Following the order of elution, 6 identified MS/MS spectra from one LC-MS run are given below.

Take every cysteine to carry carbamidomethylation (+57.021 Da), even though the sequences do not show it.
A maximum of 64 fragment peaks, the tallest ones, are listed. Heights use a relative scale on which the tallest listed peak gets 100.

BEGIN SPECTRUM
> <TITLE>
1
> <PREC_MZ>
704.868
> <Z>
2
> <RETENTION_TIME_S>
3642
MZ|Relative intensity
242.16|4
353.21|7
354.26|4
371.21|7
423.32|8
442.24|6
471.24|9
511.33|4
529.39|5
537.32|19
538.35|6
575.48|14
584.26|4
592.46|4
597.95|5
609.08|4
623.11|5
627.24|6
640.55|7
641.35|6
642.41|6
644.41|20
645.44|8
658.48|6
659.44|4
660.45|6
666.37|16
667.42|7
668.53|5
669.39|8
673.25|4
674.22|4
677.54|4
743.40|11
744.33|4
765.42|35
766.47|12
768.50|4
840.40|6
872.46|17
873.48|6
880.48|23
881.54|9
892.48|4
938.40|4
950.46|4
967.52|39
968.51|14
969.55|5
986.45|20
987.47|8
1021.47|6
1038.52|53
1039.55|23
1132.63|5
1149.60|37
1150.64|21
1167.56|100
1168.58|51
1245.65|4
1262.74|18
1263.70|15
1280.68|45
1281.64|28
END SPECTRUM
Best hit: KIEASDVENYIK, probability 0.99
Mods: none | Chemical formula: C62H101N15O22 | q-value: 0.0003 | Taxon: Mesomycoplasma hyopneumoniae
What each peak is:
ion	m/z
y3	423.32
y4	537.32
y5	666.37
y6	765.42
y7	880.48
y8	967.52
y9	1038.52
y10	1167.56
y10(2+)	584.26
y11	1280.68
b3	371.21
b4	442.24
b5	529.39
b6	644.41
b7	743.40
b8	872.46
b9	986.45
b10	1149.60
b11	1262.74
y8-NH3	950.46
y9-NH3	1021.47
b3-H2O	353.21
b5-H2O	511.33
b6-NH3	627.24
b10-NH3	1132.63
b11-NH3	1245.65
b10(2+) or y10-H2O(2+)	575.48
y4 M+1	538.35
b6 M+1	645.44
y5 M+1	667.42
b7 M+1	744.33
y6 M+1	766.47
b8 M+1	873.48
y7 M+1	881.54
b9 M+1	987.47
y9 M+1	1039.55
b10 M+1	1150.64
y10 M+1	1168.58
b11 M+1	1263.70
y11 M+1	1281.64

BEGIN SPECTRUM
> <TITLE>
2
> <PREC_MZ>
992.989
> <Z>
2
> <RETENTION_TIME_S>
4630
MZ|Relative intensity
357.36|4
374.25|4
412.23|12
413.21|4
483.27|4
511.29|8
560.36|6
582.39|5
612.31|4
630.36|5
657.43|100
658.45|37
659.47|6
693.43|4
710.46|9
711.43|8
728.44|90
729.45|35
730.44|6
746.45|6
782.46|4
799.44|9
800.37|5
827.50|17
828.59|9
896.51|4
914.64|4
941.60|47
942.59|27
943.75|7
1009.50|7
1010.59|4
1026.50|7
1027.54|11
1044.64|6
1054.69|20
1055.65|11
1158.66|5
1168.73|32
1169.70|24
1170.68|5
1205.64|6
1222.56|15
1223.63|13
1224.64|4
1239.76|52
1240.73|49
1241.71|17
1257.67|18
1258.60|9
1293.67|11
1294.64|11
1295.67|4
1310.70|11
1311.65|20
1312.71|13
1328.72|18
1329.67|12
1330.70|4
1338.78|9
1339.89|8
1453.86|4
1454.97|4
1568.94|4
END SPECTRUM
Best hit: GTGDSNDVANLNVAPWQVK, probability 0.99
Mods: none | Chemical formula: C85H133N25O30 | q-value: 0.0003 | Taxon: Mesomycoplasma hyopneumoniae
What each peak is:
ion	m/z
y3	374.25
y4	560.36
y5	657.43
y6	728.44
y7	827.50
y8	941.60
y9	1054.69
y10	1168.73
y11	1239.76
y12	1338.78
y13	1453.86
b8	746.45
b11	1044.64
b12	1158.66
b13	1257.67
b14	1328.72
y3-NH3	357.36
y6-H2O	710.46
b7-NH3	630.36
b9-H2O	799.44
b11-H2O	1026.50
b11-NH3	1027.54
b14-H2O	1310.70
b14-NH3	1311.65
y5 M+1	658.45
y6 M+1	729.45
y7 M+1	828.59
y8 M+1	942.59
y9 M+1	1055.65
y10 M+1	1169.70
y11 M+1	1240.73
b13 M+1	1258.60
b14-NH3 M+1	1312.71
b14 M+1	1329.67
y12 M+1	1339.89
y13 M+1	1454.97

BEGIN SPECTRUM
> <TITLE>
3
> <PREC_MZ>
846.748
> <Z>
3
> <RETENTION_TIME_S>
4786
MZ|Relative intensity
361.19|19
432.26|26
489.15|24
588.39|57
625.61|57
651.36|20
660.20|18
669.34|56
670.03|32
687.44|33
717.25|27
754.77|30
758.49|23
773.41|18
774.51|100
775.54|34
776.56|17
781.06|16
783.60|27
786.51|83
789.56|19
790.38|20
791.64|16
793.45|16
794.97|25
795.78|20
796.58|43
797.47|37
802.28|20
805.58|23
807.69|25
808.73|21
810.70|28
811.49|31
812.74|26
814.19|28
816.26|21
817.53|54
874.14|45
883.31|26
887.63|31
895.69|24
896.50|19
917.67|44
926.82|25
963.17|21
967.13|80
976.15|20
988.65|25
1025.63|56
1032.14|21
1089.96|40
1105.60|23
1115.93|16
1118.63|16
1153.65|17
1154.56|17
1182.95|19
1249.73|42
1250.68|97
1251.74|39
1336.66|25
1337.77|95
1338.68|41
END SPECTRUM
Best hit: SQIFSTAEDNQTEVTISVVQGER, probability 0.90
Mods: none | Chemical formula: C106H172N30O42 | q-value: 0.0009 | Taxon: Mesomycoplasma hyopneumoniae
What each peak is:
ion	m/z
y3	361.19
y4	489.15
y5	588.39
y6	687.44
y7	774.51
y8	887.63
y19(2+)	1032.14
y20(2+)	1105.60
b16(2+)	883.31
b17(2+)	926.82
b18(2+)	976.15
b19(2+)	1025.63
b20(2+)	1089.96
b22(2+)	1182.95
b15-H2O(2+)	817.53
b16-H2O(2+)	874.14
b17-H2O(2+)	917.67
b18-H2O(2+)	967.13
y9 or y18(2+)	988.65
y7 M+1	775.54

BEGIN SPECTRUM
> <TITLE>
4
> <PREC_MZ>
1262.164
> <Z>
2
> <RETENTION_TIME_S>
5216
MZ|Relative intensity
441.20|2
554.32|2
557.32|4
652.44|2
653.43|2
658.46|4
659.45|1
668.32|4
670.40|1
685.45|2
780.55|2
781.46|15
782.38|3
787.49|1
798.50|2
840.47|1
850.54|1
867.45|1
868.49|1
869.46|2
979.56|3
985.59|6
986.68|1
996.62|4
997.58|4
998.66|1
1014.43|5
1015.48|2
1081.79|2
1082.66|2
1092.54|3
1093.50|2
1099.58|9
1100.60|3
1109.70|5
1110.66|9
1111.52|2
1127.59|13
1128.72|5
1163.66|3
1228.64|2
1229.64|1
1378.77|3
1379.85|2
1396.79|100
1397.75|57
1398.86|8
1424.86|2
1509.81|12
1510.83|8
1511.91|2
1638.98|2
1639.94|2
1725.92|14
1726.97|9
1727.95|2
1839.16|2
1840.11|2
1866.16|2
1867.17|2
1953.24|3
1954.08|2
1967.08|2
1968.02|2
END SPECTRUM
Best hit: QSEILNISEIPAENPTETPIISK, probability 0.99
Mods: none | Chemical formula: C110H183N27O40 | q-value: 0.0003 | Taxon: Mesomycoplasma hyopneumoniae
What each peak is:
ion	m/z
y5	557.32
y6	658.46
y7	787.49
y9	985.59
y10	1099.58
y11	1228.64
y13	1396.79
y14	1509.81
y15	1638.98
y16	1725.92
b7	798.50
b9	1014.43
b10	1127.59
b18	1967.08
y13-H2O	1378.77
b4-NH3	441.20
b5-NH3	554.32
b6-NH3	668.32
b7-H2O	780.55
b7-NH3	781.46
b8-H2O	867.45
b9-H2O	996.62
b9-NH3	997.58
b10-H2O	1109.70
b10-NH3	1110.66
y6 M+1	659.45
b7-NH3 M+1	782.38
y9 M+1	986.68
b9-NH3 M+1	998.66
b9 M+1	1015.48
y10 M+1	1100.60
b10-NH3 M+1	1111.52
b10 M+1	1128.72
y11 M+1	1229.64
y13-H2O M+1	1379.85
y13 M+1	1397.75
y15 M+1	1639.94
y16 M+1	1726.97
b18 M+1	1968.02

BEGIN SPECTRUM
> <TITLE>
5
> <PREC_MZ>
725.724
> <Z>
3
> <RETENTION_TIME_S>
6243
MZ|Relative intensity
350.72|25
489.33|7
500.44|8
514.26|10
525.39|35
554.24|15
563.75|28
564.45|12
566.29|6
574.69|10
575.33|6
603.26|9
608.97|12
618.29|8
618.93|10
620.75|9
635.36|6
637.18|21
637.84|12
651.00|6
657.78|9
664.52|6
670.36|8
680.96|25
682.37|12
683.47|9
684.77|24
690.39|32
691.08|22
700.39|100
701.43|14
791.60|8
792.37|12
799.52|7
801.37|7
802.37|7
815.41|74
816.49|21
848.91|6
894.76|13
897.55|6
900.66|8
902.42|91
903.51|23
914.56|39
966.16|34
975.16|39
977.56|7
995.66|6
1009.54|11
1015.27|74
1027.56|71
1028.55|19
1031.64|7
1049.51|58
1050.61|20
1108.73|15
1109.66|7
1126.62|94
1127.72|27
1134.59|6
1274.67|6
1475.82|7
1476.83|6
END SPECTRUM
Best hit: IIGATTLEDIVFSDPNTQIK, probability 0.99
Mods: none | Chemical formula: C97H159N23O33 | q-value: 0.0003 | Taxon: Mesomycoplasma hyopneumoniae
What each peak is:
ion	m/z
y4	489.33
y5	603.26
y6	700.39
y6(2+)	350.72
y7	815.41
y8	902.42
y9	1049.51
y9(2+)	525.39
y10(2+)	574.69
y18(2+)	975.16
b7	670.36
b8	799.52
b9	914.56
b10	1027.56
b10(2+)	514.26
b11	1126.62
b11(2+)	563.75
b12(2+)	637.18
b13(2+)	680.96
b14	1475.82
b17(2+)	894.76
b19(2+)	1015.27
y6-H2O	682.37
y18-H2O(2+)	966.16
b10-H2O	1009.54
y6 M+1	701.43
y7 M+1	816.49
y8 M+1	903.51
b10 M+1	1028.55
y9 M+1	1050.61
b11 M+1	1127.72
b14 M+1	1476.83

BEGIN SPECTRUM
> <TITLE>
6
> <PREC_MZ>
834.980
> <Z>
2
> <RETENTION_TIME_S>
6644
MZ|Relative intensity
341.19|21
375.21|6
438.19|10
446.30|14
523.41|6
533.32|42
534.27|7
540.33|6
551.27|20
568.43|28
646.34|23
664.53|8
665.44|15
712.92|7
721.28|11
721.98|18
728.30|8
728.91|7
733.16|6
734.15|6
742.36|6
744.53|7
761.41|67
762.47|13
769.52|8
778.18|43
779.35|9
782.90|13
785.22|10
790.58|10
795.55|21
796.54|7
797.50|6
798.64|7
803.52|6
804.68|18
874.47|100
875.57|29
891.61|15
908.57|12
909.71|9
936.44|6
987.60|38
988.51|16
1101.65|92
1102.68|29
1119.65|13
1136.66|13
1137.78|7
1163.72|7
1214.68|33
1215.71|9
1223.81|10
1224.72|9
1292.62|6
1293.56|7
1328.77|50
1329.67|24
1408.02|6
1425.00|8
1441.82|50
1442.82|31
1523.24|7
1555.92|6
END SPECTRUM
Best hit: NILNLNILDLSAIDK, probability 0.99
Mods: none | Chemical formula: C74H129N19O24 | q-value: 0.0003 | Taxon: Mesomycoplasma hyopneumoniae
What each peak is:
ion	m/z
y3	375.21
y4	446.30
y5	533.32
y6	646.34
y7	761.41
y8	874.47
y9	987.60
y10	1101.65
y11	1214.68
y12	1328.77
y13	1441.82
y14(2+)	778.18
b3	341.19
b5	568.43
b7	795.55
b8	908.57
b10	1136.66
b11	1223.81
b13	1408.02
y7-NH3	744.53
b4-NH3	438.19
b6-H2O	664.53
b6-NH3	665.44
b8-NH3	891.61
b10-NH3	1119.65
a5	540.33
b5-NH3 or y10(2+)	551.27
y5 M+1	534.27
y7 M+1	762.47
b7 M+1	796.54
y8 M+1	875.57
b8 M+1	909.71
y9 M+1	988.51
y10 M+1	1102.68
b10 M+1	1137.78
y11 M+1	1215.71
b11 M+1	1224.72
y12 M+1	1329.67
y13 M+1	1442.82

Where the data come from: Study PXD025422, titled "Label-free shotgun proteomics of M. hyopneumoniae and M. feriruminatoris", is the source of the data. Organisms in this study: Mesomycoplasma hyopneumoniae 232 and Mycoplasma feriruminatoris. The protein sample was treated with trypsin for digestion. Measured on LTQ Orbitrap Velos (CID). The fragment scans are low resolution (about ±0.5 m/z).